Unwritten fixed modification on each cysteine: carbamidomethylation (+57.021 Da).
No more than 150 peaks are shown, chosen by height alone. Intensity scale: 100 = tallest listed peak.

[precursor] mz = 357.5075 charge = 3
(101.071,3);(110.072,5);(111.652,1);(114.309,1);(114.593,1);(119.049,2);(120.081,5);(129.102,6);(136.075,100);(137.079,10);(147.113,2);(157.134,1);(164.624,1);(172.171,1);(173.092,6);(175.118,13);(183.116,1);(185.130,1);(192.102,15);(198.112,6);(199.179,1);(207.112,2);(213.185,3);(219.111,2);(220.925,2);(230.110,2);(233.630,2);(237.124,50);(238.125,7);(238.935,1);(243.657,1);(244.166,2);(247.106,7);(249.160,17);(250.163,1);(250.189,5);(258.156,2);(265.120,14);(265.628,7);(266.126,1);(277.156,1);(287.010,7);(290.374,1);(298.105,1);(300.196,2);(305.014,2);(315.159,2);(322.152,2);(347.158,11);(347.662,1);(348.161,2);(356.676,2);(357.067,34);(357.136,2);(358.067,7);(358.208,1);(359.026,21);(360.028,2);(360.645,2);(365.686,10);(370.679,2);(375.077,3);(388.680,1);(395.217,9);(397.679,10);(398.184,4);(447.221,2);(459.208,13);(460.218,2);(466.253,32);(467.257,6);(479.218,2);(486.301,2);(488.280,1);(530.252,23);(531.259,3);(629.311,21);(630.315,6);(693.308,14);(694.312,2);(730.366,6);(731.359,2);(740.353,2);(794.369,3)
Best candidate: LYTYAHM[Oxidation]R (very strong)
Modified residues: oxidation on M7; Chemical formula: C48H71N13O13S; Mass error: -0.8 ppm; Bonds covered: 7 of 7; Source protein: Oligopeptidase PepF (pepF, O31605); Residues the ladder does not order: none
Fragment annotation:
175.118	y1 +R
322.152	y2 +M[Oxidation]
459.208	y3 +H
230.110	y3++
530.252	y4 +A
265.628	y4++
693.308	y5 +Y
347.158	y5++
794.369	y6 +T
397.679	y6++
479.218	y7++ +Y
277.156	b2 +LY
258.156	y2-CH4SO
395.217	y3-CH4SO
198.112	y3-CH4SO++
466.253	y4-CH4SO
233.630	y4-CH4SO++
629.311	y5-CH4SO
315.159	y5-CH4SO++
730.366	y6-CH4SO
365.686	y6-CH4SO++
388.680	y6-H2O++
731.359	b6-H2O
249.160	a2
237.124	int(YT-CO)
247.106	int(YT-H2O)
265.120	int(YT)
110.072	immonium H
136.075	immonium Y
137.079	immonium Y isotope
238.125	int(YT-CO) isotope
250.163	a2 isotope
266.126	int(YT) isotope
347.662	y5++ isotope
398.184	y6++ isotope
467.257	y4-CH4SO isotope
531.259	y4 isotope
630.315	y5-CH4SO isotope
694.312	y5 isotope

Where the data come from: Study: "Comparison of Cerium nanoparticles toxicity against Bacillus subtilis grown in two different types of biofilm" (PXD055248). Taxonomy: Bacillus subtilis. The digesting enzyme was trypsin. Source instrument: Q Exactive.